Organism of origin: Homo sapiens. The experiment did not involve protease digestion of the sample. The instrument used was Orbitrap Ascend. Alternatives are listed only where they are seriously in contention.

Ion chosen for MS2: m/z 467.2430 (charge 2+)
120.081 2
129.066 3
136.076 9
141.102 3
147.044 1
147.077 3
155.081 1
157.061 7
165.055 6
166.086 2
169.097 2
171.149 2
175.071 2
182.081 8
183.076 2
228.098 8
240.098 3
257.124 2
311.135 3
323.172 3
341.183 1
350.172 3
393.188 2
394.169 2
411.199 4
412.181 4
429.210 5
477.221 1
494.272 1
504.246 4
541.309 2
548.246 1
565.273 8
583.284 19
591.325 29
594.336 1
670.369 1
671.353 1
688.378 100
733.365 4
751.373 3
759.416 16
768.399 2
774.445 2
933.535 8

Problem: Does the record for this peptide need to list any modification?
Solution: The answer is no.

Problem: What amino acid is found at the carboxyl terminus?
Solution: It is phenylalanine (F).

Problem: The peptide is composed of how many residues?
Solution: The peptide is 9 residues long.

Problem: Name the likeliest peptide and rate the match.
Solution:
1) SSAPPRTAF (prob. 99%)

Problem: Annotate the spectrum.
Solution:
| m/z | ion |
|---|---|
| 688.38 | y6 |
| 591.33 | y5 |
| 759.42 | y7 |
| 228.10 | b3-H2O |
| 157.06 | b2-H2O |
| 141.10 | internal AP-CO |
| 751.37 | b8-NH3 |
| 147.08 | a2 |
| 768.40 | b8 |
| 175.07 | b2 |
| 169.10 | internal AP |
| 166.09 | y1 |
| 120.08 | Imm-F |
| 671.35 | y6-NH3 |
| 494.27 | y4 |
| 670.37 | y6-H2O |
Likely interfering peptide: QQATPGPAY, 2+, precursor 466.73. Ions: y1 182.08, b2 257.12, y3 350.17, b4 429.21, y5 504.25, b6 583.28